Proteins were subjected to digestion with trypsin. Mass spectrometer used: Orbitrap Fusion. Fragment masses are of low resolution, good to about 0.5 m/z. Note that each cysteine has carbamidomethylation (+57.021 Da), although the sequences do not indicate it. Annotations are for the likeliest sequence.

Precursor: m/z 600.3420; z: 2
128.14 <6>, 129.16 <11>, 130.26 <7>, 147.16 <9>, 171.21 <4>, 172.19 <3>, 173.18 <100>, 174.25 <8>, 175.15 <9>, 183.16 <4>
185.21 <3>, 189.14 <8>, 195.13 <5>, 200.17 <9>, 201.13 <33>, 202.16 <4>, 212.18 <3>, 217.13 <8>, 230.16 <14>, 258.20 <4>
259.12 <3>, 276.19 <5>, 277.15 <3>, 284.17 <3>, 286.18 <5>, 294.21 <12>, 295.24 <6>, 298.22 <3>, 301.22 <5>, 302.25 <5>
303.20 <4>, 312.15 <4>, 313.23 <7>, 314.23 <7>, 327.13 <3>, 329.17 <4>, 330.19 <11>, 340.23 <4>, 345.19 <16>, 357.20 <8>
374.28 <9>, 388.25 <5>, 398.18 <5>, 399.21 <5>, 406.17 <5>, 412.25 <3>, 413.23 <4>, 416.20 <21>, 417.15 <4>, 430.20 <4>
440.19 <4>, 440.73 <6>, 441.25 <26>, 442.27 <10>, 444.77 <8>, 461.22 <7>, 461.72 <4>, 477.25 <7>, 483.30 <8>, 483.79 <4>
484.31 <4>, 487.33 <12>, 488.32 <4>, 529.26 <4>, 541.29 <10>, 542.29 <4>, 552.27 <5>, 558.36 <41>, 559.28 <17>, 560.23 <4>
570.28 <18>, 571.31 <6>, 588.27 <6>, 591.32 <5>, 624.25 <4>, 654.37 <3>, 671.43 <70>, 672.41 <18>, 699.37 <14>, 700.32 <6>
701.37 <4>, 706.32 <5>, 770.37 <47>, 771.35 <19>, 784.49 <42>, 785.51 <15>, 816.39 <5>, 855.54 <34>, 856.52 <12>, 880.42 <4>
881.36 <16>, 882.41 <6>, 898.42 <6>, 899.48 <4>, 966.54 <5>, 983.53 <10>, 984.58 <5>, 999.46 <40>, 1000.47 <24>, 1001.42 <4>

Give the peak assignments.
175.15 (y1), 189.14 (a2), 217.13 (b2), 286.18 (y2-NH3), 303.20 (y2), 327.13 (b3-H2O), 345.19 (b3), 357.20 (y3-NH3), 374.28 (y3), 388.25 (a4), 398.18 (b4-H2O), 399.21 (b4-NH3), 416.20 (b4), 417.15 (b4 M+1), 487.33 (y4), 488.32 (y4 M+1), 529.26 (b5), 541.29 (y5-NH3), 542.29 (y5-NH3 M+1), 558.36 (y5), 559.28 (y5 M+1), 654.37 (y6-NH3), 671.43 (y6), 672.41 (y6 M+1), 784.49 (y7), 785.51 (y7 M+1), 855.54 (y8), 856.52 (y8 M+1), 983.53 (y9), 984.58 (y9 M+1)

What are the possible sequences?
SEQAILALAQR
Est. probability: 99%
Not ruled out: none

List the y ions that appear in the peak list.
y1, y2, y3, y4, y5, y6, y7, y8 and y9.

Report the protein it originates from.
Uncharacterized AAA domain-containing protein ycf46 (Tery_1047, Q117A5), residues 26 to 36.

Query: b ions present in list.
b2, b3, b4 and b5.

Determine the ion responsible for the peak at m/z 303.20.
m/z 303.20 corresponds to y2, i.e. the last 2 residues (QR), charge 1+.